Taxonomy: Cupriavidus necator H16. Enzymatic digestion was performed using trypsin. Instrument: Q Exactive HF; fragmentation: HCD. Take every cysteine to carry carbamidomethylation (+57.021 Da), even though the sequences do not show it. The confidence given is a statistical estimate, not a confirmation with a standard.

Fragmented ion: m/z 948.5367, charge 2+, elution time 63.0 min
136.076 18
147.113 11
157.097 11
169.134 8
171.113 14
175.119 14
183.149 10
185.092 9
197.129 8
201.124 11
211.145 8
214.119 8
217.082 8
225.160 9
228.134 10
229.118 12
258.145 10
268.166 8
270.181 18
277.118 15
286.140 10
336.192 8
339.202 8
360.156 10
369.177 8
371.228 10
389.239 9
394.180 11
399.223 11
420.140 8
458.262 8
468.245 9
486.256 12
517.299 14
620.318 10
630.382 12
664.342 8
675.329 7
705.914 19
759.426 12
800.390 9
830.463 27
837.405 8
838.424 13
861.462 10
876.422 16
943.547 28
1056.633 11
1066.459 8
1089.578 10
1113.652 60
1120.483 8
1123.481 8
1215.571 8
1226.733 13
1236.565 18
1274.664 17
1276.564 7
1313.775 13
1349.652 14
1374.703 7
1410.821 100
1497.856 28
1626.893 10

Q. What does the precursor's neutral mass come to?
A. 1895.059 Da [(m/z − 1.00728) × 2].

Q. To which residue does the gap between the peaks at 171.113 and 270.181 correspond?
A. The match is valine (V): gap 99.068, residue mass 99.068.

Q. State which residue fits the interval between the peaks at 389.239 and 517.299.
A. Taking the difference yields 128.060, in agreement with glutamine (Q), residue mass 128.059.

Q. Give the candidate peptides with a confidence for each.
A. LGVESPSLGLLAEIQLEK
Est. probability: 99%
Could also be: none found

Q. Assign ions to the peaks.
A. y1 = 147.113, int. GV = 157.097, b2 = 171.113, int. SP = 185.092, int. SL = 201.124, int. ES = 217.082, int. VE = 229.118, y2-H2O = 258.145, b3 = 270.181, int. GVE = 286.140, y3-H2O = 371.228, y3 = 389.239, b4 = 399.223, a5 = 458.262, b5-H2O = 468.245, b5 = 486.256, y4 = 517.299, y5 = 630.382, y13^2 = 705.914, y6 = 759.426, y7 = 830.463, y8 = 943.547, y9 = 1056.633, y10 = 1113.652, y11 = 1226.733, y12 = 1313.775, y13 = 1410.821, y14 = 1497.856, y15 = 1626.893